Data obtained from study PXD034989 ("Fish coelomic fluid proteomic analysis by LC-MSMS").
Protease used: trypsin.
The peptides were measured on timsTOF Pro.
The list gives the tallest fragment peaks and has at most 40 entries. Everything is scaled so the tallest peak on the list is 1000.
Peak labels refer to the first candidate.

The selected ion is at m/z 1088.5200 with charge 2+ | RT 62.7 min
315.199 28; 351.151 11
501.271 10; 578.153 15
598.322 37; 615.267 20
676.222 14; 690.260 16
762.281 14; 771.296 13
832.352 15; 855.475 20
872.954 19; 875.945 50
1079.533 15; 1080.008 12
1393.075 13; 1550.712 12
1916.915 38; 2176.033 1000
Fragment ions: 315.199: y(3), 501.271: y(5), 598.322: y(6), 676.222: b(6), 771.296: b(7)-18, 1079.533: precursor-18^2, 1080.008: precursor-17^2, 1916.915: y(17), 2176.033: precursor
Peptide candidates:
1. VC(cam)EGDDLAWYLQKPGEAPK: fairly confident, 90%
Cleavages seen: 5 of 18
Precursor neutral mass: 2175.025 Da